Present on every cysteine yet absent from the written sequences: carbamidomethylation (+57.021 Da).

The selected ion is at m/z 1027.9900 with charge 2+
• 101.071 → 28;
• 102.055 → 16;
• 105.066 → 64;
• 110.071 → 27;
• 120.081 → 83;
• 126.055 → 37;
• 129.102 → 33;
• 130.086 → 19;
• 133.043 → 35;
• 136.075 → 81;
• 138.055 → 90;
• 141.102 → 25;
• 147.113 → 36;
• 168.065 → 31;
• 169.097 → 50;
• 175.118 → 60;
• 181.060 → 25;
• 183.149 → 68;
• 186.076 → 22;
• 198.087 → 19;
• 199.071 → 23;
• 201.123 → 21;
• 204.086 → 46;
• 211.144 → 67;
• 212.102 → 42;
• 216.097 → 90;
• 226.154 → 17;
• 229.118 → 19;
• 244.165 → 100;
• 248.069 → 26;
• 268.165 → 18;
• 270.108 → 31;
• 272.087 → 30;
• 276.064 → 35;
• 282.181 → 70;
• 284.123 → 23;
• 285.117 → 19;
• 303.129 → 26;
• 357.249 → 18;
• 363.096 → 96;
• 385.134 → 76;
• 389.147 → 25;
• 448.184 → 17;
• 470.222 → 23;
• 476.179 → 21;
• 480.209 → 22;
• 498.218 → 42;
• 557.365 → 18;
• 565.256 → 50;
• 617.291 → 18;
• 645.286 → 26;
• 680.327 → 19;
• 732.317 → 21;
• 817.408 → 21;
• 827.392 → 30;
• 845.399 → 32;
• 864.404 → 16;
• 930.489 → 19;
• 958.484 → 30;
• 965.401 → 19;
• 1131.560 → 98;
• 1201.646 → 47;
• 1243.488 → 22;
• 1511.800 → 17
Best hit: SQSCDLYPGDDLFSLLPK
Estimated confidence: 90%
PTMs: only the fixed ones; Formula: C91H139N21O31S; Calculated mass: 2053.9667 Da; Error: -0.6 ppm; Matched intensity: 42%; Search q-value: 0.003; Order not shown by the fragments: S1-Q2, C4-Y7, P8-F13, S14-L15
What each peak is: 147.113 = y1; 244.165 = y2; 357.249 = y3; 557.365 = y5; 1201.646 = y11; 216.097 = b2; 303.129 = b3; 129.102 = y1-H2O; 130.086 = y1-NH3; 226.154 = y2-H2O; 198.087 = b2-H2O; 199.071 = b2-NH3; 285.117 = b3-H2O; 270.108 = int(PGD); 363.096 = int(SCD); 385.134 = int(PGDD); 389.147 = int(CDL); 476.179 = int(SCDL); 498.218 = int(PGDDL); 645.286 = int(PGDDLF); 101.071 = imm Q; 120.081 = imm F; 133.043 = imm C(cam); 136.075 = imm Y

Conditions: This one is from Rattus norvegicus. Sample details: method: nanoLC-MS/MS, data-dependent acquisition, label-free. Protease for the digest: trypsin.